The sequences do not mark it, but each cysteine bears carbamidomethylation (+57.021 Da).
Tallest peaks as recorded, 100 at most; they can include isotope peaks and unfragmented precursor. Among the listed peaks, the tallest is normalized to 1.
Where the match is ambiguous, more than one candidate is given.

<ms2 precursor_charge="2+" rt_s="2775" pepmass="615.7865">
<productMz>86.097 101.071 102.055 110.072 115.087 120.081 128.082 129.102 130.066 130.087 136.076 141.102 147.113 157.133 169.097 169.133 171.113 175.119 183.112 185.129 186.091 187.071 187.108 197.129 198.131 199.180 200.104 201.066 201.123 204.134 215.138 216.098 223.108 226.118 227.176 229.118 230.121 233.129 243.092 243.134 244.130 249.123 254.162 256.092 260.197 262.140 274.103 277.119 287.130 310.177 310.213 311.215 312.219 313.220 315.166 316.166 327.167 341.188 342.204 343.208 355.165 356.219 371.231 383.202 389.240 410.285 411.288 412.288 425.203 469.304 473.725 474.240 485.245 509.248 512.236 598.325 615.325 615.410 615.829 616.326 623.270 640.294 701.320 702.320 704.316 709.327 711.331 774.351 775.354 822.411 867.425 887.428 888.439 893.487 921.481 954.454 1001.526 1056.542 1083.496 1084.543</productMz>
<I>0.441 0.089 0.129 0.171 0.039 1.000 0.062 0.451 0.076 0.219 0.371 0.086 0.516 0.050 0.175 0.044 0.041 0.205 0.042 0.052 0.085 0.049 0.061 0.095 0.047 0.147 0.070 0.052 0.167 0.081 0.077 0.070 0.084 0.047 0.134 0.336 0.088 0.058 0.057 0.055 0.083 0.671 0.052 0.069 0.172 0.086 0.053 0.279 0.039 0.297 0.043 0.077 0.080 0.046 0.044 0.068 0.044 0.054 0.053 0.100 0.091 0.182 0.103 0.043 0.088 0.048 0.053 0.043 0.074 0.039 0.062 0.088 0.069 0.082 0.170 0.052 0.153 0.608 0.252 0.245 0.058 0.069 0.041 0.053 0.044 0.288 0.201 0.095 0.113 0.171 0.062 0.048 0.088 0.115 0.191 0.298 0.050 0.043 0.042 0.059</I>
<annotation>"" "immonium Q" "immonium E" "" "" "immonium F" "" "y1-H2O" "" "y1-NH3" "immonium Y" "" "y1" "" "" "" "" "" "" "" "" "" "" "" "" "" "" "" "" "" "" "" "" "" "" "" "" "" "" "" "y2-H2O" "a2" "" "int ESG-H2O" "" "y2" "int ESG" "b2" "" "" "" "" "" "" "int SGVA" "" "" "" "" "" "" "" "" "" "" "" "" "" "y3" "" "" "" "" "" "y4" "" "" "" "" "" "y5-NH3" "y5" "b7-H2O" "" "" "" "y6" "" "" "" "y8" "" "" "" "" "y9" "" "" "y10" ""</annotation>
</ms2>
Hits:
#1 FESGVAQSYDK (almost certain)
Elemental formula: C54H79N13O20
Calculated mass: 1229.5564 Da
Error: +1.6 ppm
From protein: Transmembrane matrix receptor MUP-4 (mup-4, Q21281)
Neutral mass: 1229.558 Da
Order not shown by the fragments: G4-V5
Likely co-fragmented peptide: VEIIANDQGNR, charge 2, m/z 614.82; its peaks: 175.12: y1, 229.12: b2, 342.20: b3, 474.24: y4, 774.35: y7, 887.43: y8

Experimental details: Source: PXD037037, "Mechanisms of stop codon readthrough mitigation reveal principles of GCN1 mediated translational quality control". Species listed for the study: Caenorhabditis elegans and Homo sapiens. Cleaved with trypsin. Spectra from Q Exactive HF, fragmentation method HCD.